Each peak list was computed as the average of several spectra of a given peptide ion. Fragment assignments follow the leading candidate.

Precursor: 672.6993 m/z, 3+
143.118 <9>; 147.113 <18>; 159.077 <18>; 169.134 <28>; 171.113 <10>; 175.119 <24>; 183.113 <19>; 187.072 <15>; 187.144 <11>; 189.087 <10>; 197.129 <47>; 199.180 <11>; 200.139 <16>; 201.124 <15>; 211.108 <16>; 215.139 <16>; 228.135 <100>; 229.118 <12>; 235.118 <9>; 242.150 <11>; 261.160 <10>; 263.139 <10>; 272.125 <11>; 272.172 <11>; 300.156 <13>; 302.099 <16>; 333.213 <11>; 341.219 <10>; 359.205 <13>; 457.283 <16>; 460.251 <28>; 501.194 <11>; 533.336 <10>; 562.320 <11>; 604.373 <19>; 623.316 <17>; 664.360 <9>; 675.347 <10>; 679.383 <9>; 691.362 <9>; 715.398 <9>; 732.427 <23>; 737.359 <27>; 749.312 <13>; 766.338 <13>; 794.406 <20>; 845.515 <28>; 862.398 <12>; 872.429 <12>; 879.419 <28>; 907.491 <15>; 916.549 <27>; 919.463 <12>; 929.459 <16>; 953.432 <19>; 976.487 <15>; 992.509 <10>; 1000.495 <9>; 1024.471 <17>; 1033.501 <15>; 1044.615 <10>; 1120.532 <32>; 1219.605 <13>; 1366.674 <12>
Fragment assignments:
- y1, 147.11
- a2, 200.14
- b2-NH3, 211.11
- b2, 228.14
- b3, 341.22
- internal-PVIF, 457.28
- y5, 562.32
- y6, 691.36
- y8, 919.46
- y9, 976.49
- y10, 1033.50
- y11, 1120.53
- y12, 1219.61
- y13, 1366.67
Rank 1: LNIPVIFVSGGPMEAGK(cm)TK (prob. 98%)
Formula: C91H150N22O27S
Explained intensity: 27%
Protein's organism: Escherichia coli
Order not fixed by the main ion series: L1-N2, P4-I6, P12-M13, A15-T18

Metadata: In terms of species, the sample is from Escherichia coli. The experiment used HCD for fragmentation.